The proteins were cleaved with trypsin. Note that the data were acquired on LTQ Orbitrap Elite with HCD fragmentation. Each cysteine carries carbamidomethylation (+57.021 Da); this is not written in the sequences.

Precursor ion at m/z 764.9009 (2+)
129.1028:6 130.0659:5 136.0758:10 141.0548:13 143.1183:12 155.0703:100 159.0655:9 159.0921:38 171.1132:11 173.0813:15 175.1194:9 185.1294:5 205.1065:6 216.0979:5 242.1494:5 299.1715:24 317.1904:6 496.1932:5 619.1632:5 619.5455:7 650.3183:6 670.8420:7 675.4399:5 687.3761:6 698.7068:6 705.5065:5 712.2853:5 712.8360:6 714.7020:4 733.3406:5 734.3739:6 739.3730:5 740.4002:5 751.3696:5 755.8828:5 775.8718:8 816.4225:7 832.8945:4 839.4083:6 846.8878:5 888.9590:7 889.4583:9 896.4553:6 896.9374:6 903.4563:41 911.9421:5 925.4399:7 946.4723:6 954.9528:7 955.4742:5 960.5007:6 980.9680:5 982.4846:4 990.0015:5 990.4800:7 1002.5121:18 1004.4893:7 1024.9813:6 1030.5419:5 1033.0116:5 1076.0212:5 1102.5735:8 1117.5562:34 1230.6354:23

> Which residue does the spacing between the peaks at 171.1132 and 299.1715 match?
For a gap of 128.0583, the match is glutamine (Q), with residue mass 128.0586.

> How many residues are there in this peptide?
Residue count: 14.

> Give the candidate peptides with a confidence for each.
1) GIQLDVSEQELAAR, probability 0.99

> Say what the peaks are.
903.4563 = y8, 1117.5562 = y10, 299.1715 = b3, 1230.6354 = y11, 143.1183 = a2, 171.1132 = b2, 175.1194 = y1, 670.8420 = y12-H2O^2, 816.4225 = y7, 687.3761 = y6, 317.1904 = y3

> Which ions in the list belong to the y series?
y1, y3, y6, y7, y8, y10 and y11.